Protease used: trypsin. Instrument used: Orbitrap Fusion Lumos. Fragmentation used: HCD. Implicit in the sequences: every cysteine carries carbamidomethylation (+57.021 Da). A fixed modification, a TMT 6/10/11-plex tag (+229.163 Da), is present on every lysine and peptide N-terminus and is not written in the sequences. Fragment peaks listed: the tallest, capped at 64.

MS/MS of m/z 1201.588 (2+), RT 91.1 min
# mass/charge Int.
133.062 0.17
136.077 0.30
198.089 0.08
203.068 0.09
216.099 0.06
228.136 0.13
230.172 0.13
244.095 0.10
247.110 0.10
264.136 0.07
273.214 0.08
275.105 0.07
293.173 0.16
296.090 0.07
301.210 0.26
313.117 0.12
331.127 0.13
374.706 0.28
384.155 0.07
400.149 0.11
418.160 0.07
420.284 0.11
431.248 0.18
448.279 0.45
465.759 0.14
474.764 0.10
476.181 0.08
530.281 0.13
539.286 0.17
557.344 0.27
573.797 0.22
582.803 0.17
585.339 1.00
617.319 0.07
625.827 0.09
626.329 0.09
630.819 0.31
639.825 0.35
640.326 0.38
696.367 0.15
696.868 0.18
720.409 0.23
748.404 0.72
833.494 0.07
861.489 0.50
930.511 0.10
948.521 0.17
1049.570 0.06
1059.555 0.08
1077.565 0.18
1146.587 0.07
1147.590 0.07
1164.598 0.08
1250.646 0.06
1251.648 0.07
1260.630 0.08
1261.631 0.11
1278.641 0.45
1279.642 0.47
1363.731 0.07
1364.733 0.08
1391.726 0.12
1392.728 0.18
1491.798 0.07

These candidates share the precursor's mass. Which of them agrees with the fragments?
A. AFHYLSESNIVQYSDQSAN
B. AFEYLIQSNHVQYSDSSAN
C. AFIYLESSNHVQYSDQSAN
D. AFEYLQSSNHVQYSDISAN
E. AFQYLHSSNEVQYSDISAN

Final answer: A, AFHYLSESNIVQYSDQSAN.

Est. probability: 0.99
Peak labels:
- y1, 133.062
- imm. Y, 136.077
- int QS-H2O, 198.089
- int SD, 203.068
- int QS, 216.099
- int NI, 228.136
- tag ion, 230.172
- int DQ, 244.095
- a1, 273.214
- b1, 301.210
- int ESN-H2O, 313.117
- int ESN, 331.127
- int SESN, 418.160
- a2, 420.284
- b2, 448.279
- a3, 557.344
- b3, 585.339
- b9-H2O++, 630.819
- b9++, 639.825
- b9++ iso1, 640.326
- b10++, 696.367
- b10++ iso1, 696.868
- a4, 720.409
- b4, 748.404
- a5, 833.494
- b5, 861.489
- b6-H2O, 930.511
- b6, 948.521
- a7, 1049.570
- b7-H2O, 1059.555
- b7, 1077.565
- b8-H2O, 1146.587
- b8-H2O iso1, 1147.590
- b8, 1164.598
- a9, 1250.646
- a9 iso1, 1251.648
- b9-H2O, 1260.630
- b9-H2O iso1, 1261.631
- b9, 1278.641
- b9 iso1, 1279.642
- a10, 1363.731
- a10 iso1, 1364.733
- b10, 1391.726
- b10 iso1, 1392.728